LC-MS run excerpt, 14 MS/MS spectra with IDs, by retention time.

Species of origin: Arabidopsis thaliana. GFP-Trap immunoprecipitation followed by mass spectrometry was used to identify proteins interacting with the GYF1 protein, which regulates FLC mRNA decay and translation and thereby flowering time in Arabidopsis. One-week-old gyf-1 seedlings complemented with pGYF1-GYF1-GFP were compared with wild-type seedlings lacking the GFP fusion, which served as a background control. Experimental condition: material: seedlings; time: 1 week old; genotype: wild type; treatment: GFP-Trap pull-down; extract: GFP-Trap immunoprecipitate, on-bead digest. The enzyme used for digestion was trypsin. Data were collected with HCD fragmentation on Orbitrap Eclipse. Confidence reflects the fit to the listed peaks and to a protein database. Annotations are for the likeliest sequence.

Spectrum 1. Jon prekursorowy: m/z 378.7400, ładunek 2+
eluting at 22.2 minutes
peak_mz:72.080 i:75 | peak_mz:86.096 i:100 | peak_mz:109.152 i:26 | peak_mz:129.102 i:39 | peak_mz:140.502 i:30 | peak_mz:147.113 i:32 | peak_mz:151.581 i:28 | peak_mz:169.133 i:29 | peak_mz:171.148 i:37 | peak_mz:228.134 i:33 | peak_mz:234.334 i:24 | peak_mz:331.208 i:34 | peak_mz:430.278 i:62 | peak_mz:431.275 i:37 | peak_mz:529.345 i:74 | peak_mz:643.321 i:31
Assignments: [(331.208, "y3 +GVR"), (430.278, "y4 +V"), (529.345, "y5 +V"), (228.134, "b3 +GAV"), (72.080, "V immonium")]
Top candidate: GAVVVGVR 0.90

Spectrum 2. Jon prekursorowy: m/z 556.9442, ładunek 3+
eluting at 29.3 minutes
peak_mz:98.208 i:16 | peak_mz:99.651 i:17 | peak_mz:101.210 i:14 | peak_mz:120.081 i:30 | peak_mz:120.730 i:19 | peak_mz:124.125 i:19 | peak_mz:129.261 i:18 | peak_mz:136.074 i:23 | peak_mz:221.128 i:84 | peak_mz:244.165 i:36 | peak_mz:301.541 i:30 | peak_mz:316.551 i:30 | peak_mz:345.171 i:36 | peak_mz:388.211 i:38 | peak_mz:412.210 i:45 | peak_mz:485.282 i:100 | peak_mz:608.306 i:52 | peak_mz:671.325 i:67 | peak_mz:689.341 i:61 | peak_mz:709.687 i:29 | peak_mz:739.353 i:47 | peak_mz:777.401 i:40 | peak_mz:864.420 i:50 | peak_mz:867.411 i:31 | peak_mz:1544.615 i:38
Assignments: [(244.165, "y2 +PK"), (608.306, "y6"), (739.353, "y7 +M"), (867.411, "y8 +Q"), (388.211, "b3 +HHL"), (689.341, "b6 +AET"), (345.171, "b6²⁺"), (671.325, "b6-H2O"), (136.074, "Y immonium")]
Top candidate: HHLAETIQMGYGSPK 0.90

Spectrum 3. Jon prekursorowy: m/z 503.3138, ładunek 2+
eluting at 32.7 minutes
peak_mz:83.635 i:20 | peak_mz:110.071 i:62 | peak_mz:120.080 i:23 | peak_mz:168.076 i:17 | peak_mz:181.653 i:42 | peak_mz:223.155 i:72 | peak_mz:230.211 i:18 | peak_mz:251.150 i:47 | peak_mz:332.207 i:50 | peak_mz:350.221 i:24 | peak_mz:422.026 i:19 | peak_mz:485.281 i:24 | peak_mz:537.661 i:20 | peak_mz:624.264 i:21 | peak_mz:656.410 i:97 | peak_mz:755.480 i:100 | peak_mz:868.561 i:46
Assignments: [(656.410, "y6"), (755.480, "y7 +V"), (868.561, "y8 +I"), (251.150, "b2 +HI"), (350.221, "b3 +V"), (332.207, "b3-H2O"), (223.155, "a2"), (110.071, "H immonium")]
Top candidate: HIVPIGTLR 0.90

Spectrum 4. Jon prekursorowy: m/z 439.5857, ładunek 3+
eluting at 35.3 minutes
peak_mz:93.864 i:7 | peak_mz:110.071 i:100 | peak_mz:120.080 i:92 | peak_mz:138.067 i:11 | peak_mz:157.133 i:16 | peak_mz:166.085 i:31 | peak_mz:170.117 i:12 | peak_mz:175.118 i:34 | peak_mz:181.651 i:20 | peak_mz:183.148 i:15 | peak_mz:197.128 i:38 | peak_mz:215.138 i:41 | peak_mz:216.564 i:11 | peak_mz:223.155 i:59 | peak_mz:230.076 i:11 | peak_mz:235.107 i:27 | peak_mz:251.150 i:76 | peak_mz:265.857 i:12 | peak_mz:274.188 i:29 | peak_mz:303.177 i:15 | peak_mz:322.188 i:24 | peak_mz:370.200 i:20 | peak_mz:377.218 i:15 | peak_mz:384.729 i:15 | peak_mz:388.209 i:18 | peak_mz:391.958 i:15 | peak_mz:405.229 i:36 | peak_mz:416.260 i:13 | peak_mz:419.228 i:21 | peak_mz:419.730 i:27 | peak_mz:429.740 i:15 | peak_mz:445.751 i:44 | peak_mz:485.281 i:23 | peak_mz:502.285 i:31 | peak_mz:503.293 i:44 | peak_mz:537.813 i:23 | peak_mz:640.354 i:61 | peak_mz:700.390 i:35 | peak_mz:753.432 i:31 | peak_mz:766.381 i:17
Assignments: [(175.118, "y1 +R"), (303.177, "y3 +GA"), (416.260, "y4 +L"), (503.293, "y5 +S"), (640.354, "y6 +H"), (753.432, "y7 +L"), (377.218, "y7²⁺"), (445.751, "y8²⁺ +H"), (502.285, "y9²⁺ +I"), (537.813, "y10²⁺ +A"), (485.281, "y5-H2O"), (215.138, "a2"), (223.155, "internal IH-CO"), (251.150, "internal IH"), (322.188, "internal AIH"), (388.209, "internal HLH"), (110.071, "H immonium")]
Top candidate: EIAIHLHSLGAR 0.99

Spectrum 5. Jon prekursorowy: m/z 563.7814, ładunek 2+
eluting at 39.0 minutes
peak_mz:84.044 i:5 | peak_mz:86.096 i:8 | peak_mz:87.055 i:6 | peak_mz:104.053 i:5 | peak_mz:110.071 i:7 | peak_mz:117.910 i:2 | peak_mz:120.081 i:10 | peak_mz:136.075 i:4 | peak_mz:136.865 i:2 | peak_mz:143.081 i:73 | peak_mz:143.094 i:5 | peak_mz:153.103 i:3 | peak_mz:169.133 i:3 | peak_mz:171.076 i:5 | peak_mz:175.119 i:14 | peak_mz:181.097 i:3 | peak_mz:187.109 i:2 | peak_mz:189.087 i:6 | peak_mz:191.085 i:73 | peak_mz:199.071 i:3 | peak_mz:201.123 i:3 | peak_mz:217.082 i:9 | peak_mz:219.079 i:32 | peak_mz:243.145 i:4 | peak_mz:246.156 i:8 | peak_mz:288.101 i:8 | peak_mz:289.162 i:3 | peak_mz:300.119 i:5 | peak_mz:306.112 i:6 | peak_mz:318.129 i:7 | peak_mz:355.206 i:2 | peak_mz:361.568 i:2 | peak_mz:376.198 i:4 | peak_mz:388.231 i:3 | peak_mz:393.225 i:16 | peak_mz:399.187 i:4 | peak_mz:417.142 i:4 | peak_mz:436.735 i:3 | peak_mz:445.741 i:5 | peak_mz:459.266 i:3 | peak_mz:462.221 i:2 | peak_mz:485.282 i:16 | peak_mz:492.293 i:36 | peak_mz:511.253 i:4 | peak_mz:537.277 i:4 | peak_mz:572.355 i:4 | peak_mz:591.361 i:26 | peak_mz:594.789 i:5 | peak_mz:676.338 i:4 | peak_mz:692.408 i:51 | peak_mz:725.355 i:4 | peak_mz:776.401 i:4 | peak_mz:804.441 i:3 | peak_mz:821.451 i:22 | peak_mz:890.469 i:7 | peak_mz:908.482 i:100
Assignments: [(175.119, "y1 +R"), (246.156, "y2 +A"), (393.225, "y3 +F"), (492.293, "y4 +V"), (591.361, "y5 +V"), (692.408, "y6 +T"), (821.451, "y7 +E"), (908.482, "y8 +S"), (219.079, "b2 +SM"), (306.112, "b3 +S"), (376.198, "y3-NH3"), (890.469, "y8-H2O"), (445.741, "y8-H2O²⁺"), (288.101, "b3-H2O"), (417.142, "b4-H2O"), (191.085, "a2"), (189.087, "internal SE-CO"), (199.071, "internal SE-H2O"), (201.123, "internal TV"), (217.082, "internal SE"), (300.119, "internal SET-H2O"), (318.129, "internal SET"), (84.044, "E-H2O immonium"), (104.053, "M immonium"), (120.081, "F immonium")]
Top candidate: SMSETVVFAR 0.99

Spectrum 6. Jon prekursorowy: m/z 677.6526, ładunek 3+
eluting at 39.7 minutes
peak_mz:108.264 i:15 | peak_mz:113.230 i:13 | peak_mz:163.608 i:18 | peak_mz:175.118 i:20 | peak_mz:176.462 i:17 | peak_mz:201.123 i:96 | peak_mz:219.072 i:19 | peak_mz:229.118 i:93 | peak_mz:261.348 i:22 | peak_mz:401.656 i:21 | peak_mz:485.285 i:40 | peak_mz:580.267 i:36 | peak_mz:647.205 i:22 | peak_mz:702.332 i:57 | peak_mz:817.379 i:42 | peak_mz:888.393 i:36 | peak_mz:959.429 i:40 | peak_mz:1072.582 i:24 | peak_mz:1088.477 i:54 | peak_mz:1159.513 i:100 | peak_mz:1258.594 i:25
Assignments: [(175.118, "y1 +R"), (702.332, "y6"), (888.393, "y8 +AD"), (959.429, "y9 +A"), (1088.477, "y10 +E"), (1159.513, "y11 +A"), (580.267, "y11²⁺"), (1258.594, "y12 +V"), (229.118, "b2 +VE"), (201.123, "a2")]
Top candidate: VELGDGTTVAEAADSHTMAR 0.90

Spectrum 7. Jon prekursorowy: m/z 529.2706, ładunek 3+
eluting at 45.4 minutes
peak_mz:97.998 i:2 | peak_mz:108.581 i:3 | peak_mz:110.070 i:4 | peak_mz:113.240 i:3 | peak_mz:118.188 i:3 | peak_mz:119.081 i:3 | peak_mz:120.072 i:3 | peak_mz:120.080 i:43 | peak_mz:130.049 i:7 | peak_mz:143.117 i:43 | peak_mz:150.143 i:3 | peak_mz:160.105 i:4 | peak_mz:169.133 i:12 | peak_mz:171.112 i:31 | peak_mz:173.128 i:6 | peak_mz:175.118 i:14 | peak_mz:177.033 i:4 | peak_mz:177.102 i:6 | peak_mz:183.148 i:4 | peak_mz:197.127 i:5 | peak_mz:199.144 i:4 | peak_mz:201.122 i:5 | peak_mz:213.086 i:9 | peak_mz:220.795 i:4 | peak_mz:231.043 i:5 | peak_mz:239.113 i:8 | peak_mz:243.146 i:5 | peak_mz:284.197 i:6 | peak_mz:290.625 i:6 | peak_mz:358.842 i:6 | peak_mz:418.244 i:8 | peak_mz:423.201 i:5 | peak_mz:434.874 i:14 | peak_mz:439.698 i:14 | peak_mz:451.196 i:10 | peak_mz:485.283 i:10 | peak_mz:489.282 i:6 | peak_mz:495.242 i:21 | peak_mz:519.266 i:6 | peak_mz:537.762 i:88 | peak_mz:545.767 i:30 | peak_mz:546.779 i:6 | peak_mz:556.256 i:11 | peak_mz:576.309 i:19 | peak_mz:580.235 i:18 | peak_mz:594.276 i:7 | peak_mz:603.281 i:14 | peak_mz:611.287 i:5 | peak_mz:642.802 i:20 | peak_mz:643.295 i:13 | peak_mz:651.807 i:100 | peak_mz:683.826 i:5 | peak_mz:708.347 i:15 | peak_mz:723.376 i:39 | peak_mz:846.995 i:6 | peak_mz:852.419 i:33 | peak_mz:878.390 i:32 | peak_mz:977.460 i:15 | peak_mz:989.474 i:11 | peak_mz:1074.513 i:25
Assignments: [(175.118, "y1 +R"), (418.244, "y4 +TAA"), (489.282, "y5 +A"), (576.309, "y6 +S"), (723.376, "y7 +F"), (852.419, "y8 +E"), (989.474, "y9 +H"), (495.242, "y9²⁺"), (545.767, "y10²⁺ +T"), (603.281, "y11²⁺ +D"), (651.807, "y12²⁺ +P"), (434.874, "y12³⁺"), (708.347, "y13²⁺ +L"), (171.112, "b2 +GL"), (284.197, "b3 +L"), (594.276, "y11-H2O²⁺"), (642.802, "y12-H2O²⁺"), (643.295, "y12-NH3²⁺"), (143.117, "a2"), (213.086, "internal PD"), (239.113, "internal TH"), (451.196, "internal PDTH"), (580.235, "internal PDTHE"), (110.070, "H immonium"), (120.080, "F immonium")]
Top candidate: GLLPDTHEFSATAAR 0.99

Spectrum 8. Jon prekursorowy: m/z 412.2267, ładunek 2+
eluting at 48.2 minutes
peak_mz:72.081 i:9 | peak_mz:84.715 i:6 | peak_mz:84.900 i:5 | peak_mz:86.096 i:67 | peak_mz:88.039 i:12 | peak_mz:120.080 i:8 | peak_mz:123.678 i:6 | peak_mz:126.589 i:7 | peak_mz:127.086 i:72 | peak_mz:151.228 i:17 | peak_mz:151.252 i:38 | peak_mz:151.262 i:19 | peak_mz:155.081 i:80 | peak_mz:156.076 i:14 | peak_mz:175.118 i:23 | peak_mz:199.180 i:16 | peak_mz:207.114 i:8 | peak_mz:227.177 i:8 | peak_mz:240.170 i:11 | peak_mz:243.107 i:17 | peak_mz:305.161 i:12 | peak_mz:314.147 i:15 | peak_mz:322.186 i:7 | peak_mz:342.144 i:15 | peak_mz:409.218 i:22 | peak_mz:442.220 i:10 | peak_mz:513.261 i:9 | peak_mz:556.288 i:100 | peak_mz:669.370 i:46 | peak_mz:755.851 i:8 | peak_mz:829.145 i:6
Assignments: [(175.118, "y1 +R"), (322.186, "y2 +F"), (409.218, "y3 +S"), (556.288, "y4 +F"), (669.370, "y5 +I"), (155.081, "b2 +GP"), (305.161, "y2-NH3"), (127.086, "a2"), (240.170, "a3"), (86.096, "L/I immonium"), (120.080, "F immonium")]
Top candidate: GPIFSFR 0.99

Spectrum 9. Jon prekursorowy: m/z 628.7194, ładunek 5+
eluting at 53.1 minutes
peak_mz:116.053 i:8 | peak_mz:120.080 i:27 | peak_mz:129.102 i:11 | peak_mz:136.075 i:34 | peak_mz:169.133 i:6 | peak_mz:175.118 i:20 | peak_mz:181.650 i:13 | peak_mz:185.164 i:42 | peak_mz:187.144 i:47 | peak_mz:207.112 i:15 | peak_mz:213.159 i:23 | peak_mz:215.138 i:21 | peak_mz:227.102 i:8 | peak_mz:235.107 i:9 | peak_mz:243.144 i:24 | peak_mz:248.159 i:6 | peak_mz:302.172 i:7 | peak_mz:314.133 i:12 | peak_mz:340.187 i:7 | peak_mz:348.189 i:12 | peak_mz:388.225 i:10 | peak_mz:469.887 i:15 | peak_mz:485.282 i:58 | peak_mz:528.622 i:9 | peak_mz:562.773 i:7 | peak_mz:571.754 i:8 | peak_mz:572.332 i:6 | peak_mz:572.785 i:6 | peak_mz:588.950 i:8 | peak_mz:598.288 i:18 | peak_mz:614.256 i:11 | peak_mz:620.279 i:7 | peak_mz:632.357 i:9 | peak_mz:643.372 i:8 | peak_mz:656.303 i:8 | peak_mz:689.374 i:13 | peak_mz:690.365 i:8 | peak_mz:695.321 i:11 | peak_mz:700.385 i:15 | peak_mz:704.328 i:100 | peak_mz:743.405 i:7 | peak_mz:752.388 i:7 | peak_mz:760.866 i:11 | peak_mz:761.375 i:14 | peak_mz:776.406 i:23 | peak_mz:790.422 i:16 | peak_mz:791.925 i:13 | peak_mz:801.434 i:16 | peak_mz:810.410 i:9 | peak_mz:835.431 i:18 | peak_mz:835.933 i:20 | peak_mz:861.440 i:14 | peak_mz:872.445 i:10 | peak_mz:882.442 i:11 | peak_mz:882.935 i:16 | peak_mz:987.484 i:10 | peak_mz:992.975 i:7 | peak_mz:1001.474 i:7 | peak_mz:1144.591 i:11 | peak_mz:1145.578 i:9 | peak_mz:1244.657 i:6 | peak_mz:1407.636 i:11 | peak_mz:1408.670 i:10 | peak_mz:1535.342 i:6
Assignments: [(248.159, "y2 +TK"), (872.445, "y8"), (987.484, "y9 +D"), (562.773, "y10²⁺ +H"), (598.288, "y11²⁺ +A"), (1407.636, "y13 +PD"), (704.328, "y13²⁺"), (469.887, "y13³⁺"), (760.866, "y14²⁺ +I"), (882.442, "y17²⁺ +GSV"), (213.159, "b2 +VL"), (810.410, "b16²⁺"), (129.102, "y1-H2O"), (695.321, "y13-H2O²⁺"), (752.388, "b15-NH3²⁺"), (801.434, "b16-H2O²⁺"), (185.164, "a2"), (348.189, "internal LSF"), (120.080, "F immonium"), (136.075, "Y immonium"), (761.375, "y14²⁺ isotope")]
Top candidate: VLSFIAKPDNAGYGSVIPDAHDAESHSLTK 0.90
Likely co-fragmented peptide: TLSPEIVNTQTGAFLHR (3+), giving y1 175.118, b2 215.138, b3 302.172, y4 572.332, y6 700.385, y10 1144.591

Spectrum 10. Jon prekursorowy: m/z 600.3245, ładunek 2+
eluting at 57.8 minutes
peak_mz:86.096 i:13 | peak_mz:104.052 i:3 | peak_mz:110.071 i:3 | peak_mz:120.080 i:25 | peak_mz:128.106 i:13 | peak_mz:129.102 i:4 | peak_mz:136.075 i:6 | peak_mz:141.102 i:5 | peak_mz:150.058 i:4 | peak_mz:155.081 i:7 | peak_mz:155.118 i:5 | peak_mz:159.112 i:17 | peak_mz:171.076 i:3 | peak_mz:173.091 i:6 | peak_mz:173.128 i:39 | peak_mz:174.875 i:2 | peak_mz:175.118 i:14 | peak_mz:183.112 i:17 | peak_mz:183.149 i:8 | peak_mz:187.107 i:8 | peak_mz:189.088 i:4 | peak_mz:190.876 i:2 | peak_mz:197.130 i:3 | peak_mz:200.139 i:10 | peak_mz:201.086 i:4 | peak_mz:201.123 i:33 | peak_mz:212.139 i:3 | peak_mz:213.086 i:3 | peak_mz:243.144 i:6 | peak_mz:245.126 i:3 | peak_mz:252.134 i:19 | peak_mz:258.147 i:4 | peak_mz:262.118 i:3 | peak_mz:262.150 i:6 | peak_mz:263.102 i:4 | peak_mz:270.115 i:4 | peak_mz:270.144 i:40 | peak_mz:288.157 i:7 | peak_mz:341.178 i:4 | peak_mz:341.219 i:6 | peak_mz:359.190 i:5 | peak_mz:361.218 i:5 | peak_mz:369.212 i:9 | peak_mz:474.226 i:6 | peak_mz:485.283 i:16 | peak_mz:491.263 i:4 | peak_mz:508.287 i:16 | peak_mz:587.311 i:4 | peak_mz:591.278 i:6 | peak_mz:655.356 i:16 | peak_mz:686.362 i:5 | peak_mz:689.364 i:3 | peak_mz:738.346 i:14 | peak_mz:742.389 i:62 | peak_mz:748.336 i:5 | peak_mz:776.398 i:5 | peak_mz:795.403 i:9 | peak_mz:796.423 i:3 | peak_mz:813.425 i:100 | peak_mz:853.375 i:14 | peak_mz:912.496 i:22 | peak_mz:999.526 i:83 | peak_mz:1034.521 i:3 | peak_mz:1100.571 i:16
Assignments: [(175.118, "y1 +R"), (262.150, "y2 +S"), (361.218, "y3 +V"), (508.287, "y4 +F"), (655.356, "y5 +F"), (742.389, "y6 +S"), (813.425, "y7 +A"), (912.496, "y8 +V"), (999.526, "y9 +S"), (1100.571, "y10 +T"), (201.123, "b2 +VT"), (288.157, "b3 +S"), (245.126, "y2-NH3"), (491.263, "y4-NH3"), (795.403, "y7-H2O"), (183.112, "b2-H2O"), (270.144, "b3-H2O"), (369.212, "b4-H2O"), (173.128, "a2"), (159.112, "internal SV-CO"), (171.076, "internal TS-H2O"), (187.107, "internal SV"), (189.088, "internal TS"), (258.147, "internal SVA"), (359.190, "internal TSVA"), (120.080, "F immonium")]
Top candidate: VTSVASFFVSR 0.99

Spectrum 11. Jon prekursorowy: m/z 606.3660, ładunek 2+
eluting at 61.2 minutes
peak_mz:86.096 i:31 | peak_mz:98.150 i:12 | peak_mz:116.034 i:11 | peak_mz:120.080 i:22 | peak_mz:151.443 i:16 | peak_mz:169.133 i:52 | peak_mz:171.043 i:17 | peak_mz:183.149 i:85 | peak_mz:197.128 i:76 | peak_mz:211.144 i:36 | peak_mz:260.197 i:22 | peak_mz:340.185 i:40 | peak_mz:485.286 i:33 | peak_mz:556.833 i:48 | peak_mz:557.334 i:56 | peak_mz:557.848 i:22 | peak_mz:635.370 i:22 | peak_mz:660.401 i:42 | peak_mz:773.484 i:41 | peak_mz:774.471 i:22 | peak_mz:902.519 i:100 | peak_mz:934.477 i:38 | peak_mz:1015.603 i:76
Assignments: [(260.197, "y2 +LK"), (660.401, "y6"), (773.484, "y7 +I"), (902.519, "y8 +E"), (1015.603, "y9 +I"), (556.833, "y10²⁺ +P"), (197.128, "b2 +VP"), (635.370, "b6-H2O"), (169.133, "a2"), (183.149, "internal PI-CO"), (211.144, "internal PI"), (340.185, "internal PIE"), (86.096, "L/I immonium"), (557.334, "y10²⁺ isotope")]
Top candidate: VPIEITIGELK 0.99

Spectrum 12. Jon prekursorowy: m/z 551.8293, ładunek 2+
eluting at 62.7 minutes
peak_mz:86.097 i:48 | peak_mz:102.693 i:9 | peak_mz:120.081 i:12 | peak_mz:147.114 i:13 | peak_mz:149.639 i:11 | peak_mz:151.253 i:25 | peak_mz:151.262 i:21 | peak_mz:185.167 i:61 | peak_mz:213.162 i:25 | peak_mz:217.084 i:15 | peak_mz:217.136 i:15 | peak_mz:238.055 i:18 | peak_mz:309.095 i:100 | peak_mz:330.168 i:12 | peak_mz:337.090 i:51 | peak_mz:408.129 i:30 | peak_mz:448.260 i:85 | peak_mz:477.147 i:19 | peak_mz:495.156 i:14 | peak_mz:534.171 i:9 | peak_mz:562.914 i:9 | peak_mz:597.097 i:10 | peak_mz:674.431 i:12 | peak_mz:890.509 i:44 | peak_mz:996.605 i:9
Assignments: [(147.114, "y1 +K"), (448.260, "y4 +PGF"), (674.431, "y6 +LI"), (890.509, "y8 +SE"), (213.162, "b2 +VL"), (185.167, "a2"), (217.084, "internal SE"), (330.168, "internal LSE"), (86.097, "L/I immonium"), (120.081, "F immonium")]
Top candidate: VLSELIPGFK 0.90

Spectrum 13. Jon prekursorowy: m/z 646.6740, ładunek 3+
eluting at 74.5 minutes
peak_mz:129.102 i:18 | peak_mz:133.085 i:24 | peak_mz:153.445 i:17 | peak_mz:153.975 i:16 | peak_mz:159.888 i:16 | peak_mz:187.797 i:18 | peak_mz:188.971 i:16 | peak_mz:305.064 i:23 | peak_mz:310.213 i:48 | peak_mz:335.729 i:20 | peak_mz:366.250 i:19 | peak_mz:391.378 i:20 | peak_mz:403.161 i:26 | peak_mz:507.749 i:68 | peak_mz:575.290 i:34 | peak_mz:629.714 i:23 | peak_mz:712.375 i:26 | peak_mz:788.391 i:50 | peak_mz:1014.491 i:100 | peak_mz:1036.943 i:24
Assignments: [(575.290, "y5"), (788.391, "y7 +VN"), (1014.491, "y9 +PE"), (507.749, "y9²⁺"), (403.161, "b4"), (712.375, "b7 +VPL"), (129.102, "y1-H2O"), (310.213, "internal VPL")]
Top candidate: MVDGVPLVIPEVNPEAMK 0.90

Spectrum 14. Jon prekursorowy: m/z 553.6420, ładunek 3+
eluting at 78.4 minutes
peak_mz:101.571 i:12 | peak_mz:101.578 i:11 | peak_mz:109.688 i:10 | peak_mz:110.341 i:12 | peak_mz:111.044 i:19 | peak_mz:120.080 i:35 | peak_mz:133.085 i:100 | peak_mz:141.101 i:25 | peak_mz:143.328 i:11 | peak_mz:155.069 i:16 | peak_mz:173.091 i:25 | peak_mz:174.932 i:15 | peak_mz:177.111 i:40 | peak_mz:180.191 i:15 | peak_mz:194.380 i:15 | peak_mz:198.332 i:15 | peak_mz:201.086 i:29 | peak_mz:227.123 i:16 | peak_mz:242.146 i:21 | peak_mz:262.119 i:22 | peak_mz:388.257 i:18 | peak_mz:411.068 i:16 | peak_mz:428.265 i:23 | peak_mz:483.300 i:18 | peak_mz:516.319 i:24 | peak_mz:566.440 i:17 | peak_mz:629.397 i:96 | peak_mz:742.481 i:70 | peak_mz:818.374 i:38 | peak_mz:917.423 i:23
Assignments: [(388.257, "y3 +QLK"), (516.319, "y4 +Q"), (629.397, "y5 +L"), (742.481, "y6 +I"), (201.086, "b2 +AE"), (818.374, "b9"), (917.423, "b10 +V"), (173.091, "a2"), (262.119, "internal GGF"), (120.080, "F immonium")]
Top candidate: AEGGFLGADVILQQLK 0.90